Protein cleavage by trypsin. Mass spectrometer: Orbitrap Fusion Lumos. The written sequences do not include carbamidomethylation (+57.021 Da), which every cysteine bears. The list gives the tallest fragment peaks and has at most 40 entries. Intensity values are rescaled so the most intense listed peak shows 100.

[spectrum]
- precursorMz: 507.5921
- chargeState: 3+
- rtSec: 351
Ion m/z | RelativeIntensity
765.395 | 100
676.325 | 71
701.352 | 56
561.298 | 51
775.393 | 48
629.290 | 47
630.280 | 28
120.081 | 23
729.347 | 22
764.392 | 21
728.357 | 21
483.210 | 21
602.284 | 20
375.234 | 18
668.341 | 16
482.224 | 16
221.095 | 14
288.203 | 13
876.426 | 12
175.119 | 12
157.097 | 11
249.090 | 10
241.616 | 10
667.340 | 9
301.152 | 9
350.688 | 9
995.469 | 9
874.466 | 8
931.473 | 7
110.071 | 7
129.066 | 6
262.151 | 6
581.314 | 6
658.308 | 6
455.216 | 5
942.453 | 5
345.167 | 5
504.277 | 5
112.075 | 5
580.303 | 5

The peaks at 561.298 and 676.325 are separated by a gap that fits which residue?
The two peaks differ by 115.027; this matches aspartate (D), residue mass 115.027.

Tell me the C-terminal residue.
R, that is, arginine.

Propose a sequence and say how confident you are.
QPHHFVVDGELSR (0.99)

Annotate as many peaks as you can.
imm H at 110.071, imm F at 120.081, y1 at 175.119, b4-H2O 2+ at 241.616, y2 at 262.151, b3-H2O at 345.167, y3 at 375.234, b4-H2O at 482.224, b4-NH3 at 483.210, y4 at 504.277, y5 at 561.298, b5-H2O at 629.290, b5-NH3 at 630.280, y6-H2O at 658.308, y6 at 676.325, b6-H2O at 728.357, b6-NH3 at 729.347, y7 at 775.393, y8 at 874.466, b8-H2O at 942.453

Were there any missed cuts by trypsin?
None.

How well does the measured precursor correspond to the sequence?
m/z (calc) = 507.5917; error = +0.9 ppm.

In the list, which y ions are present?
y1, y2, y3, y4, y5, y6, y7 and y8.

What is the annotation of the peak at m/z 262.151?
Ion y2 is the peak at m/z 262.151: the last 2 residues (SR), charge 1+.